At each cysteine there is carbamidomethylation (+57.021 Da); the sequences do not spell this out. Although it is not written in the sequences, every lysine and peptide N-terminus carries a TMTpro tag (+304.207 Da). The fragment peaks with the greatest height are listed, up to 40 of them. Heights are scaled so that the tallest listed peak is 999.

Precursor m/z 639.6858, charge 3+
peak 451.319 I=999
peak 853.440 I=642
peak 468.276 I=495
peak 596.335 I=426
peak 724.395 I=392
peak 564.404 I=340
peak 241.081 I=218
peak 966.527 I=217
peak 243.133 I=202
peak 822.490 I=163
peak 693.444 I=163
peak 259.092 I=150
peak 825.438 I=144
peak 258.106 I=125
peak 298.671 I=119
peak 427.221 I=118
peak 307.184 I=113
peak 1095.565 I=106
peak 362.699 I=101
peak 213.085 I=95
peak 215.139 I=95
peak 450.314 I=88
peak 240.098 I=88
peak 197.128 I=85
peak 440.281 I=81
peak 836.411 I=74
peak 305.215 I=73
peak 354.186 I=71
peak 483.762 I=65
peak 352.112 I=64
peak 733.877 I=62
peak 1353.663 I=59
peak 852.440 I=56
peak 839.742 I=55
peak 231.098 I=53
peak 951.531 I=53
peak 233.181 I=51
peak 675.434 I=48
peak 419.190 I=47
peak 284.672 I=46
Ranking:
1. YQQELEEEIK (near certain)
Modifications: only the fixed ones
Theoretical neutral mass: 1916.0388 Da
Bond coverage: 9 of 9
Neutral mass: 1916.036 Da
Stretches of unproven order: none
What each peak is: {"y1": 451.319, "b4": 853.440, "b1": 468.276, "b2": 596.335, "b3": 724.395, "y2": 564.404, "EE-18 internal": 241.081, "b5": 966.527, "EL internal": 243.133, "y4": 822.490, "y3": 693.444, "EE internal": 259.092, "a4": 825.438, "QE internal": 258.106, "b6": 1095.565, "EL-28 internal": 215.139, "QE-18 internal": 240.098, "a1": 440.281, "b4-17": 836.411, "cleaved tag": 305.215, "b8": 1353.663, "EE-28 internal": 231.098, "y5": 951.531, "y3-18": 675.434}

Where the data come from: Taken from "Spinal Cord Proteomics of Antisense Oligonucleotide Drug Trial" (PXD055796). The sample is from Homo sapiens. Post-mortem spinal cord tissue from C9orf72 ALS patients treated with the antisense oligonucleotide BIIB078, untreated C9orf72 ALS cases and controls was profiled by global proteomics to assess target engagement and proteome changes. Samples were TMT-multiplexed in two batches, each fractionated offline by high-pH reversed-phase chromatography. Recorded for this sample: run type: fraction series; material: spinal cord tissue; extract: high-pH reversed-phase peptide fraction; fraction: 43. For digestion, trypsin was used. Data were collected with HCD fragmentation on Orbitrap Astral.